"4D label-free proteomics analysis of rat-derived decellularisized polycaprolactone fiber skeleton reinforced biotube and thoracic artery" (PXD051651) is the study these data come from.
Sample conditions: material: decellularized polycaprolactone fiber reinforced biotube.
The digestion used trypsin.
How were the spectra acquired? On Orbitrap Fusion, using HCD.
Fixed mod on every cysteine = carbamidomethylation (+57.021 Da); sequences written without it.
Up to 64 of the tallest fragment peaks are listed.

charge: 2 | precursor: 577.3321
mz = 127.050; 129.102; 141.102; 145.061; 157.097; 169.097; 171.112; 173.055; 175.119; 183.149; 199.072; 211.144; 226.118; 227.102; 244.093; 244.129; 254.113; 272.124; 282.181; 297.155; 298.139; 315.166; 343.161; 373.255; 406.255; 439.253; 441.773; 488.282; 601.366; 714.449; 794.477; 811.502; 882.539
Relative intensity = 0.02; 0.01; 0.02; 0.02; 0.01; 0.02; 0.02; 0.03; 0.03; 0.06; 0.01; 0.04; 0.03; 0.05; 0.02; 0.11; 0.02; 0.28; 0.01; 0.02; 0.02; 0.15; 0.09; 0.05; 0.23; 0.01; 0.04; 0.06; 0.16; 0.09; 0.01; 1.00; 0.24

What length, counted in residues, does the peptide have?
11 residues.

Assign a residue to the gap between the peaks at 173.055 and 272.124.
The interval measures 99.069 and matches valine (V), residue mass 99.068.

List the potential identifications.
N[Deamidated]GVAPIIDVVR
Certainty: 98%
Competing matches: n/a

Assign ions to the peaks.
{"811.502": "y7", "272.124": "b3", "882.539": "y8", "406.255": "y7 2+", "601.366": "y5", "315.166": "a4", "244.129": "a3", "714.449": "y6", "343.161": "b4", "183.149": "int PI-CO", "488.282": "y4", "373.255": "y3", "441.773": "y8 2+", "211.144": "int PI", "173.055": "b2", "175.119": "y1", "169.097": "int AP", "254.113": "b3-H2O", "145.061": "a2", "171.112": "int VA", "141.102": "int AP-CO", "439.253": "int PIID", "794.477": "y7-NH3", "157.097": "int GV", "129.102": "int GV-CO", "282.181": "int API"}

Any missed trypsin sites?
It has none.